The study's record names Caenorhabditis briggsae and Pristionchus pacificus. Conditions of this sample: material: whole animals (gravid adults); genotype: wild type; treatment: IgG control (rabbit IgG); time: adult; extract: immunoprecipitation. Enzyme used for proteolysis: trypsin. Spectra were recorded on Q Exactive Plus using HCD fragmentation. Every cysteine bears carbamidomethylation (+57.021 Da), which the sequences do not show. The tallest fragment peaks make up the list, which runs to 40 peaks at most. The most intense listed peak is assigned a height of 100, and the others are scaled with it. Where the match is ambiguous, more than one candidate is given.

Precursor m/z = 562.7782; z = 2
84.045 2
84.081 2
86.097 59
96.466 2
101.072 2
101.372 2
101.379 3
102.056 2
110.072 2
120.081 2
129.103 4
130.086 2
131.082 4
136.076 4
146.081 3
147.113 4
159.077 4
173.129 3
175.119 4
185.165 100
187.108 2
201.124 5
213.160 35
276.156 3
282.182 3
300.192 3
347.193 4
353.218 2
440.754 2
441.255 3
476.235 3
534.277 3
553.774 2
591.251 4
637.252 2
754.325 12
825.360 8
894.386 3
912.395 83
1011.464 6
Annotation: y1 147.113, y2 276.156, y3 347.193, y4 476.235, y6 754.325, y7 825.360, y8 912.395, y9 1011.464, b2 213.160, b3 300.192, y1-H2O 129.103, y1-NH3 130.086, y8-H2O 894.386, b3-H2O 282.182, b4-H2O 353.218, a2 185.165, prec-H2O(2+) 553.774, int SA-CO 131.082, int SA 159.077, int VS 187.108, immonium E-H2O 84.045, immonium K-NH3 84.081, immonium L/I 86.097, immonium E 102.056, immonium Y 136.076
Rank 1: LVSAYDEAEK (0.99)
Modified residues: none
Intensity explained: 90%
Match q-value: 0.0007
Protein: Staphylococcal nuclease domain-containing protein 1 (WBGene00092442, A0A2A6B5U6)
Taxon: Pristionchus pacificus
Precursor neutral mass: 1123.542 Da